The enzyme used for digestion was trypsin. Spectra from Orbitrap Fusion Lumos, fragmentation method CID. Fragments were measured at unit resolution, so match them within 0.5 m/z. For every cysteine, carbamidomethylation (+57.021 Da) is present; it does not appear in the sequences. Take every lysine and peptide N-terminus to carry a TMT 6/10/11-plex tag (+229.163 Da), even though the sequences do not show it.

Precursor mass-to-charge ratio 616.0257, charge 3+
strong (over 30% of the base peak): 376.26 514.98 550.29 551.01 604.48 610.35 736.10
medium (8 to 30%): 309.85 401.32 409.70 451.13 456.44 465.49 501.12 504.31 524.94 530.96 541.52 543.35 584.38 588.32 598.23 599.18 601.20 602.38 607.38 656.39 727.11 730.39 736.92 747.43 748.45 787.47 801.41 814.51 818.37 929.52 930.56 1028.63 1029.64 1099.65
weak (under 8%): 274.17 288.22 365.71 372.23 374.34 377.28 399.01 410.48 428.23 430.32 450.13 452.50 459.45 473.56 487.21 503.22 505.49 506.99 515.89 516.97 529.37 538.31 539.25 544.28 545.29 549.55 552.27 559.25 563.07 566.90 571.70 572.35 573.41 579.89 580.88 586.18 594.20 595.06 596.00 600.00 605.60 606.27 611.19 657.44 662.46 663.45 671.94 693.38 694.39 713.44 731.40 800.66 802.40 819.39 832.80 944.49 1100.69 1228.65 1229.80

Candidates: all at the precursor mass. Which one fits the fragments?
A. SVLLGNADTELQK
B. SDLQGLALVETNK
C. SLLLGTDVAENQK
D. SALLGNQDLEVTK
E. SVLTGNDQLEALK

C

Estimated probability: 0.99
Assigned peaks:
y1	376.26
y2	504.31
y3++	309.85
y4	747.43
y5	818.37
y5++	409.70
b2	430.32
b3	543.35
b4	656.39
b5	713.44
b6	814.51
b7	929.52
b7++	465.49
b8	1028.63
b8++	514.98
b9	1099.65
b9++	550.29
b10	1228.65
b12++	736.10
y4-NH3	730.39
y5-NH3	801.41
b7-H2O++	456.44
b9-H2O++	541.52
b12-H2O++	727.11
prec-H2O+++	610.35
y1 M+1	377.28
y2 M+1	505.49
b3 M+1	544.28
b4 M+1	657.44
y4-NH3 M+1	731.40
y4 M+1	748.45
y5-NH3 M+1	802.40
y5 M+1	819.39
b7 M+1	930.56
b8 M+1	1029.64
b9 M+1	1100.69
b10 M+1	1229.80